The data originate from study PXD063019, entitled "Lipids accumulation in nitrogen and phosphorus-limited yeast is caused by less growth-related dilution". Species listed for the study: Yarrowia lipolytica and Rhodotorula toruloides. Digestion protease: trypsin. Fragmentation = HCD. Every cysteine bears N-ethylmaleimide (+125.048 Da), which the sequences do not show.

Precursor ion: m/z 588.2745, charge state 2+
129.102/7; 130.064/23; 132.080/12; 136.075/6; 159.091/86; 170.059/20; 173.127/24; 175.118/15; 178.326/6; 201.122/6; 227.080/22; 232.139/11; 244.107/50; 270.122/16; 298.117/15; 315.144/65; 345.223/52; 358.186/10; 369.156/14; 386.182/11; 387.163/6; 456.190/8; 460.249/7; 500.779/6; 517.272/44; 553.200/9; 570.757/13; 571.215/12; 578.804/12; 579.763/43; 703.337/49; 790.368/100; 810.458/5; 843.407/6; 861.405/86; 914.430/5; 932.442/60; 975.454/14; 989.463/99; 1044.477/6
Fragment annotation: 175.118: y(1), 232.139: y(2), 345.223: y(3), 460.249: y(4), 517.272: y(5), 703.337: y(7), 790.368: y(8), 861.405: y(9), 932.442: y(10), 989.463: y(11), 244.107: b(2), 315.144: b(3), 386.182: b(4), 914.430: y(10)-H2O, 358.186: a(4), 579.763: parent-NH3++, 159.091: immonium W
Putative IDs:
* WGAASDAGDIGR: confident
Formula: C49H74N16O18
Calculated mass: 1174.5367 Da
Precursor mass error: -1.9 ppm
Share of listed intensity explained: 75%
Cleavages seen: 10 of 11
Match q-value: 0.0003
From protein: Regulator of chromosome condensation 1/beta-lactamase-inhibitor protein II (FGENESH: predicted gene_2.214, A0A0K3C676)
Residues: 232-243
Protein's organism: Rhodotorula toruloides
Measured neutral mass: 1174.534 Da